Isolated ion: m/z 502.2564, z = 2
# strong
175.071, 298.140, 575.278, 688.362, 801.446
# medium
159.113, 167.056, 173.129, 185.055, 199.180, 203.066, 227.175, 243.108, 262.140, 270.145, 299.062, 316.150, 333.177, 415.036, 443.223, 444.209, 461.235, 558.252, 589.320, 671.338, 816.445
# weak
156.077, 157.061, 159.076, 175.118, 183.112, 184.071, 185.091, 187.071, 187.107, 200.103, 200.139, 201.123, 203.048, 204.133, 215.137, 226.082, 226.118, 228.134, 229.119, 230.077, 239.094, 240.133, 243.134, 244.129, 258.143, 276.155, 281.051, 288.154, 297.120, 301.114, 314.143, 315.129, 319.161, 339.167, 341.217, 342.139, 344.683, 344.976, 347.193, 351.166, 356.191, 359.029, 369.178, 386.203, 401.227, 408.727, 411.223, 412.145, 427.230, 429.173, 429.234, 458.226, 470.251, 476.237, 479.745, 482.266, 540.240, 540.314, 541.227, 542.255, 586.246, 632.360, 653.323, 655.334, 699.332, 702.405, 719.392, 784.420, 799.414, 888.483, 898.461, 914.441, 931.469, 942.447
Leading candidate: DSLLNQADK (prob. 99%)
Calculated monoisotopic mass: 1002.4982 Da | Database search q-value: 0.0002 | Protein: Glutamine synthetase (glnA, O66514) | Protein positions: 226-234 | Taxon: Aquifex aeolicus | Measured neutral mass: 1002.498 Da | Order taken from the database: D8-K9
Ions assigned: 688.362 [y6]; 575.278 [y5]; 298.140 [b3-H2O]; 801.446 [y7]; 175.071 [a2]; 203.066 [b2]; 316.150 [b3]; 333.177 [y3]; 199.180 [int. LL-CO]; 262.140 [y2]; 461.235 [y4]; 558.252 [y5-NH3]; 243.108 [int. NQ]; 173.129 [int. SL-CO]; 444.209 [y4-NH3]; 185.055 [b2-H2O]; 227.175 [int. LL]; 671.338 [b6]; 443.223 [y4-H2O]; 429.173 [int. NQAD]; 187.071 [int. AD]; 201.123 [int. SL]; 228.134 [int. LN]; 314.143 [int. NQA]; 401.227 [y7 2+]; 356.191 [int. LNQ]; 427.230 [int. LNQA]; 200.139 [int. LN-CO]; 159.076 [int. AD-CO]; 288.154 [a3]; 429.234 [b4]; 315.129 [int. QAD]; 183.112 [int. SL-H2O]; 344.683 [y6 2+]; 888.483 [y8]; 244.129 [y2-H2O]; 784.420 [y7-NH3]; 341.217 [int. LLN]; 411.223 [b4-H2O]; 653.323 [b6-H2O]; 200.103 [int. QA]

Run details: Biological source: Aquifex aeolicus. Conditions of this sample: strain: VF5; material: cells; medium: SME mineral medium with thiosulfate under H2/CO2; time: late exponential phase; extract: total protein extract (5% SDS), S-Trap digestion. The proteins had been digested by trypsin. MS instrument: Q Exactive | fragmentation: HCD.